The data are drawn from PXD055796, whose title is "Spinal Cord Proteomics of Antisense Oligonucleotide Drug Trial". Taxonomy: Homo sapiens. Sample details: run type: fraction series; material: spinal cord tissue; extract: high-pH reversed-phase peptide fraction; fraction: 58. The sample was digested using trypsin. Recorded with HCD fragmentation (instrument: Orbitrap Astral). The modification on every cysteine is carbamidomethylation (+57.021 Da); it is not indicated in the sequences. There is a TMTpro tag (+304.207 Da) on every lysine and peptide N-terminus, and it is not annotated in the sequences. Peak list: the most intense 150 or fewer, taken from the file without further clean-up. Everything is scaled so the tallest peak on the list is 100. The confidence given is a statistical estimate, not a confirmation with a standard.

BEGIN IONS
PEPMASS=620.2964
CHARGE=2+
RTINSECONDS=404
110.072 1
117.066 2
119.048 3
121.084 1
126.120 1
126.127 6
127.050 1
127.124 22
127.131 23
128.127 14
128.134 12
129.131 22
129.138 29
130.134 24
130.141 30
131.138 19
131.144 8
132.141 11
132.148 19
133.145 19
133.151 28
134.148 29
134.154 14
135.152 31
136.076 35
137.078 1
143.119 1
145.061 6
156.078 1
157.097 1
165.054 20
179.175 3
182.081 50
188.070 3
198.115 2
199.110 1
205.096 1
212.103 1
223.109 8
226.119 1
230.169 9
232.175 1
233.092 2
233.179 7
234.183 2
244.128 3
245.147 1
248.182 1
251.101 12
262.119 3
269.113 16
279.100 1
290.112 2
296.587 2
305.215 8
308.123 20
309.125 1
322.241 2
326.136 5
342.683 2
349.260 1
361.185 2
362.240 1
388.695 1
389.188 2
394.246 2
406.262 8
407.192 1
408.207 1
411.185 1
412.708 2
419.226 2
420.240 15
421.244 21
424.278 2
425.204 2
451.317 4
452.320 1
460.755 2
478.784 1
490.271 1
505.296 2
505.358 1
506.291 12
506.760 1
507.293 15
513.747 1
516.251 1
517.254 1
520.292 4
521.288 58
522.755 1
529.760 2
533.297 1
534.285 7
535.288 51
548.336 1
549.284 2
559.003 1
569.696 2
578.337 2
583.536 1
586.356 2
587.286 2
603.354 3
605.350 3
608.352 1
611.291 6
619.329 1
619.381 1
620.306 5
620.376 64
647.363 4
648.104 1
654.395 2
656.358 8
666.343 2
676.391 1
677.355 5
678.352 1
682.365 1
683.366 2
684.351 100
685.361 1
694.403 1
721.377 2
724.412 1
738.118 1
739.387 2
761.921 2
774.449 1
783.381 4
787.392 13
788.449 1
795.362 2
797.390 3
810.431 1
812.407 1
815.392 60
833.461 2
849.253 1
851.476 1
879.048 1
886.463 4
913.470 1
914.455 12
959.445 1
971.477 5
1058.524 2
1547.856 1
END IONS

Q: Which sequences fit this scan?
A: {"TDYMVGSY": "99%"}

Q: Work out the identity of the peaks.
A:
y1: 182.081
y2: 269.113
y3: 326.136
y4: 425.204
b1: 406.262
b2: 521.288
b3: 684.351
b4: 815.392
b5: 914.455
b6: 971.477
b7: 1058.524
y2-H2O: 251.101
y3-H2O: 308.123
y4-H2O: 407.192
b3-H2O: 666.343
b4-H2O: 797.390
a3: 656.358
a4: 787.392
a5: 886.463
precursor-H2O^2+: 611.291
int GS-CO: 117.066
int GS-H2O: 127.050
int GS: 145.061
int VG: 157.097
int VGS-H2O: 226.119
int VGS: 244.128
int DY: 279.100
imm(Y): 136.076
tag ion: 305.215
tag reporter: 126.120
tag reporter: 126.127
tag reporter: 127.124
tag reporter: 127.131
tag reporter: 128.127
tag reporter: 128.134
tag reporter: 129.131
tag reporter: 129.138
tag reporter: 130.134
tag reporter: 130.141
tag reporter: 131.138
tag reporter: 131.144
tag reporter: 132.141
tag reporter: 132.148
tag reporter: 133.145
tag reporter: 133.151
tag reporter: 134.148
tag reporter: 134.154
tag reporter: 135.152
imm(Y) iso1: 137.078
y3-H2O iso1: 309.125
b3 iso1: 685.361

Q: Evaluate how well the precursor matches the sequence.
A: Calc. m/z 620.2980, error -2.5 ppm.

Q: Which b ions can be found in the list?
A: b1, b2, b3, b4, b5, b6 and b7.